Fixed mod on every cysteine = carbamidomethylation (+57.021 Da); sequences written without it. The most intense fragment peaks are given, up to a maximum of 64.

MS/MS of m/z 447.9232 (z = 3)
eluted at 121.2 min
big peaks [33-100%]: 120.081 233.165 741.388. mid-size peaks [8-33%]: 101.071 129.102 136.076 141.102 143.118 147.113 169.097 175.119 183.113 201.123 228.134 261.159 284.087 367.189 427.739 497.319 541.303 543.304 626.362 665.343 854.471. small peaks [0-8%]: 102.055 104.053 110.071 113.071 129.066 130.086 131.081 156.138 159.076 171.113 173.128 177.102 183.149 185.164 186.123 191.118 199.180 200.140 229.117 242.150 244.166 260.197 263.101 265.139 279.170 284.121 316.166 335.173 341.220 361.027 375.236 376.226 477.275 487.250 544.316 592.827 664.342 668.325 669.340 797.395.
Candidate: FIGAVLDEPRPK, near certain
Mods: none; Monoisotopic mass: 1340.7452 Da; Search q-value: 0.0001; Measured neutral mass: 1340.748 Da; Order taken from the database: F1-I2, G3-A4, P9-R10
Annotation: 101.071 -> int(GA-28); 102.055 -> imm(E); 120.081 -> imm(F); 129.066 -> int(GA); 129.102 -> y1-18; 130.086 -> y1-17; 143.118 -> int(IG-28); 147.113 -> y1; 171.113 -> int(IG); 201.123 -> int(LD-28); 228.134 -> int(GAV); 229.117 -> int(LD); 233.165 -> a2; 242.150 -> int(IGA); 244.166 -> y2; 261.159 -> b2; 341.220 -> int(IGAV); 427.739 -> y7^2; 477.275 -> y8^2; 497.319 -> y4; 541.303 -> y10^2; 626.362 -> y5; 741.388 -> y6; 854.471 -> y7

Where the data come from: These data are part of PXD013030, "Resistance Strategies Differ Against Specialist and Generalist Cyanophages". The sample: organism: Synechococcus; treatment: cyanophage infection. The peptides come from proteins digested with trypsin. Fragmentation: HCD; instrument: Q Exactive.